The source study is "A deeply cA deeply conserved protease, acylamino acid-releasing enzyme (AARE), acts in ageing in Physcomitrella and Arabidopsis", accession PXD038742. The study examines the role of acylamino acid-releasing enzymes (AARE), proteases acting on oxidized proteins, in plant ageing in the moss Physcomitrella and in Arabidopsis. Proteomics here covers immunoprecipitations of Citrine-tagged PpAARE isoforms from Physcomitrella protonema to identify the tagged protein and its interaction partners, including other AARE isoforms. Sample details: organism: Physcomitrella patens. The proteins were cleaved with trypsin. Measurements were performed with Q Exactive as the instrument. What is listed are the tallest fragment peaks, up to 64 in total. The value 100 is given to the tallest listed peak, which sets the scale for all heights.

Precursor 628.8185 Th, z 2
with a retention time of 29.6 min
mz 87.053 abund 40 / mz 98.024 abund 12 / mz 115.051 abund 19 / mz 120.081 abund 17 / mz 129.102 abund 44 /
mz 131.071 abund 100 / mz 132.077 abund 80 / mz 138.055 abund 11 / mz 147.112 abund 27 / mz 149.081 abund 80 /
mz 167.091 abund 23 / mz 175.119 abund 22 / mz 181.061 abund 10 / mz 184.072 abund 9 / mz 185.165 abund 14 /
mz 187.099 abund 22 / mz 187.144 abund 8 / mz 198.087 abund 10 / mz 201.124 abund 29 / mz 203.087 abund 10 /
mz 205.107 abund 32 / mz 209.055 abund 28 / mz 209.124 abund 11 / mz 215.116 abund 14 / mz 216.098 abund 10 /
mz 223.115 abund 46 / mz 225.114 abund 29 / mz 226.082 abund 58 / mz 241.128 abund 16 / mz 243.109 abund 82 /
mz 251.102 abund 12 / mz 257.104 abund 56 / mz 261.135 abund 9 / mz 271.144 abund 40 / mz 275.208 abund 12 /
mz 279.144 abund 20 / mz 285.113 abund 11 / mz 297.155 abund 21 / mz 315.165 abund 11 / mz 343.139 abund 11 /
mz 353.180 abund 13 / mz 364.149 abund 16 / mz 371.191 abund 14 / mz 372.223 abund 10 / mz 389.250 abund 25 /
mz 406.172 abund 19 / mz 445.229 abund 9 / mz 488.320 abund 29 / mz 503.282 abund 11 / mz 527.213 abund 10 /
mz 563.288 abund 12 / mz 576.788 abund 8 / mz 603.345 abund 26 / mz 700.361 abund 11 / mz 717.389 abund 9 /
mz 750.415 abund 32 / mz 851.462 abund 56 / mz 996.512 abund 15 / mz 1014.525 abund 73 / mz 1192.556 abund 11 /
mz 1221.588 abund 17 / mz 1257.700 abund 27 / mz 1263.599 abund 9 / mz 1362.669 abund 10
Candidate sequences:
* NQYTFDVNKK (0.99)
Modified residues: none | Theoretical neutral mass: 1255.6197 Da | Precursor error: +2.2 ppm | Intensity explained: 36% | Bond coverage: 8 of 9 | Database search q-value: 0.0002 | Source protein: Large ribosomal subunit protein uL23c (rpl23, Q6YXK5) | Residues: 20-29 | Observed mass: 1255.622 Da | Order not fixed by the main ion series: N1-Q2
What each peak is: [(120.081, "imm(F)"), (129.102, "y1-H2O+"), (147.112, "y1+"), (215.116, "a2+"), (226.082, "b2-NH3+"), (243.109, "b2+"), (275.208, "y2+"), (364.149, "int TFD"), (372.223, "y3-NH3+"), (389.250, "y3+"), (406.172, "b3+"), (488.320, "y4+"), (527.213, "int YTFD"), (563.288, "y9-NH3++"), (603.345, "y5+"), (750.415, "y6+"), (851.462, "y7+"), (996.512, "y8-H2O+"), (1014.525, "y8+")]